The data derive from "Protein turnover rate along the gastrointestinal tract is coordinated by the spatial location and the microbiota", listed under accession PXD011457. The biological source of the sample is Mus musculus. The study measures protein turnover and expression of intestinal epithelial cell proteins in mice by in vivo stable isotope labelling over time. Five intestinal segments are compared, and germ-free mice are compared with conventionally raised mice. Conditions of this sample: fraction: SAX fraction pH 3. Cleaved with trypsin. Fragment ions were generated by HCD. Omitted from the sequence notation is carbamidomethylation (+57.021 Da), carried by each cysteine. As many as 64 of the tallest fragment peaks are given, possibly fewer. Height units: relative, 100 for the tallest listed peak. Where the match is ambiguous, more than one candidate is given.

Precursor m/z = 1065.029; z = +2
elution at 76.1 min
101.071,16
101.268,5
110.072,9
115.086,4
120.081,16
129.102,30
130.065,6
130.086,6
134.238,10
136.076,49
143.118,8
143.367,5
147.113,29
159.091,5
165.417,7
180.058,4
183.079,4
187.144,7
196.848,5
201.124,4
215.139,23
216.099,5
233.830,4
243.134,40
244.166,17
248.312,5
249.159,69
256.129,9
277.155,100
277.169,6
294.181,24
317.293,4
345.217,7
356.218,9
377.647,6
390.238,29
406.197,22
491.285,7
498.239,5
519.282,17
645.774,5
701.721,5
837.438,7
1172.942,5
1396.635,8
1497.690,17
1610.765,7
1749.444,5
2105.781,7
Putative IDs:
#1 LYLELTCGDQVCRQVFK, 0.99
Calculated monoisotopic mass: 2128.0445 Da; Bond coverage: 8 of 16; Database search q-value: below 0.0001; From protein: Retinol-binding protein 2 (Rbp2, Q08652); Residues: 116-132; Organism: Mus musculus; Precursor neutral mass: 2128.043 Da; Residues the ladder does not order: L1-Y2, C7-V11, C12-V15
Peaks accounted for:
immonium Q: 101.071
immonium F: 120.081
y1-H2O: 129.102
y1-NH3: 130.086
immonium Y: 136.076
y1: 147.113
LT-CO internal: 187.144
LT internal: 215.139
LE internal: 243.134
a2: 249.159
b2: 277.155
y2: 294.181
LEL internal: 356.218
b3: 390.238
YLE internal: 406.197
a4: 491.285
b4: 519.282
y6: 837.438
y11: 1396.635
y12: 1497.690
y13: 1610.765